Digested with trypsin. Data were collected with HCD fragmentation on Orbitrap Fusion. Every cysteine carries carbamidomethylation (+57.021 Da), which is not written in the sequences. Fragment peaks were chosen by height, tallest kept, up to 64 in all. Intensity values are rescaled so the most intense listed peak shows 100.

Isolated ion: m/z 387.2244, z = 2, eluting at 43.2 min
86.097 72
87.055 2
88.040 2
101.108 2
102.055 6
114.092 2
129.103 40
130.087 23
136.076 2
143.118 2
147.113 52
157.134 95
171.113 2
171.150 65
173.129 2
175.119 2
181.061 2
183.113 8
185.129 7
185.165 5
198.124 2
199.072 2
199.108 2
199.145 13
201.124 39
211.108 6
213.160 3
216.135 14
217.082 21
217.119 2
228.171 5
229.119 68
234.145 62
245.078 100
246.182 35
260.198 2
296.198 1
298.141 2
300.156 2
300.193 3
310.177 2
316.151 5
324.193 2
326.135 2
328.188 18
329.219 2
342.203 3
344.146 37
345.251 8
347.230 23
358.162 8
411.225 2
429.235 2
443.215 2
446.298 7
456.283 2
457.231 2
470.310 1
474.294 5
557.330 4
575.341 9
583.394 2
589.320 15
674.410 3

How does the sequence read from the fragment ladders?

The precursor at m/z 387.2244 with charge 2+ has a neutral mass of 772.434 Da.

y ions: C-terminus first, starting mass water plus a proton (19.018):
y1 147.113: +128.095 = K
y2 246.182: +99.069 = V
y3 345.251: +99.069 = V
y4 474.294: +129.043 = E
y5 589.320: +115.026 = D
Interval from the last y ion to the full peptide (MH+): 184.12 = a gap that may be A + L/I (this step gives no order)

The b ions, taken from the N-terminus, build up from a proton (1.007):
b2 185.129: +184.122 = a gap that may be A + L/I (this step gives no order)
b3 300.156: +115.027 = D

These steps get as far as [gap 184.122]DEVVK, leaving the gaps open.

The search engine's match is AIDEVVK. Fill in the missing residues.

184.122: AI, 184.121 by calculation
The whole peptide comes to 772.433 Da, against 772.434 measured.

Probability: 98%
Assignments: 157.134 (a(2)) | 86.097 (imm. L/I) | 147.113 (y(1)) | 129.103 (y(1)-H2O) | 344.146 (int. DEV) | 246.182 (y(2)) | 130.087 (y(1)-NH3) | 328.188 (int. EVV) | 589.320 (y(5)) | 345.251 (y(3)) | 358.162 (int. IDE) | 185.129 (b(2)) | 102.055 (imm. E) | 228.171 (y(2)-H2O) | 474.294 (y(4)) | 456.283 (y(4)-H2O) | 101.108 (imm. K) | 443.215 (int. DEVV) | 88.040 (imm. D) | 326.135 (int. DEV-H2O) | 457.231 (int. IDEV) | 300.156 (b(3)) | 310.177 (int. EVV-H2O)